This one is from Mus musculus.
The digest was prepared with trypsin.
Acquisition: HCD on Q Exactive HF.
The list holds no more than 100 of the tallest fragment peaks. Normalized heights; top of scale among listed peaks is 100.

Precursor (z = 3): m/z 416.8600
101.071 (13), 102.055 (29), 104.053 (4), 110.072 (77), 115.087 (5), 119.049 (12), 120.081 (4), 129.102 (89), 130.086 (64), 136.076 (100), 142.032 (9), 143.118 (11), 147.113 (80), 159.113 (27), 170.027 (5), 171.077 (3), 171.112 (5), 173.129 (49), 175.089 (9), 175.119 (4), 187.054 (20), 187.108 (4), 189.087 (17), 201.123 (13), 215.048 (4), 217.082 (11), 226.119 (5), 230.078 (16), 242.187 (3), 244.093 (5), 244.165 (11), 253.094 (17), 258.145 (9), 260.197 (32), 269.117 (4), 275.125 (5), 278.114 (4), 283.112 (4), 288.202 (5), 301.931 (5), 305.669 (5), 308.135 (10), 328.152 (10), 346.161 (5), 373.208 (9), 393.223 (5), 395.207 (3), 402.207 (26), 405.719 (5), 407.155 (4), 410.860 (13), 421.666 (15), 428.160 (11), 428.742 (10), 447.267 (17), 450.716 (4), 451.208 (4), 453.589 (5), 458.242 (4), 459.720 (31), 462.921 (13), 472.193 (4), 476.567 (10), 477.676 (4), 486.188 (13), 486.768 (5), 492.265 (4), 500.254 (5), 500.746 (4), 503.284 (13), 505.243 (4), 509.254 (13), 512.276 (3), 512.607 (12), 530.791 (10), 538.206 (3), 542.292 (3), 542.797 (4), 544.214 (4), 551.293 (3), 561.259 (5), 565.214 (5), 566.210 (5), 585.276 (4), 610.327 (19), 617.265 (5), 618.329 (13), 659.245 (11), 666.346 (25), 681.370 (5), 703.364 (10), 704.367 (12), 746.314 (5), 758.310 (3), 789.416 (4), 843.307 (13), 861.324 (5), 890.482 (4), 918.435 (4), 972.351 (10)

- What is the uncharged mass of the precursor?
  1247.558 Da; that is (m/z − 1.00728) times 3.

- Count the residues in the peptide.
  The peptide has 10 residues.

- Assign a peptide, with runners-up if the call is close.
  QCVDHYNEIK
Confidence: 0.99

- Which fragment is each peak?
  101.071 (a1) | 102.055 (E immonium) | 110.072 (H immonium) | 129.102 (y1-H2O) | 130.086 (y1-NH3) | 136.076 (Y immonium) | 147.113 (y1) | 215.048 (b2-NH3) | 242.187 (y2-H2O) | 244.093 (int(NE)) | 253.094 (int(DH)) | 260.197 (y2) | 278.114 (int(YN)) | 283.112 (b5-H2O++) | 402.207 (y6++) | 407.155 (int(YNE)) | 410.860 (parent-H2O+++) | 421.666 (b7-H2O++) | 428.160 (b4-H2O) | 450.716 (y7-H2O++) | 451.208 (y7-NH3++) | 459.720 (y7++) | 486.188 (b8-H2O++) | 500.254 (y8-H2O++) | 500.746 (y8-NH3++) | 503.284 (y4) | 509.254 (y8++) | 544.214 (int(HYNE)) | 565.214 (b5-H2O) | 666.346 (y5) | 843.307 (b7-NH3) | 918.435 (y7) | 972.351 (b8-NH3)

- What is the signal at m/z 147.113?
  That's y1 at m/z 147.113, in other words the last residue (K), charge 1+.

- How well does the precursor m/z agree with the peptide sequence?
  Calc. m/z 416.8608, error -1.8 ppm.

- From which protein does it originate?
  NADH dehydrogenase [ubiquinone] 1 alpha subcomplex subunit 10, mitochondrial (Ndufa10, Q99LC3), residues 182 to 191.

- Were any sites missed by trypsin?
  No site was missed.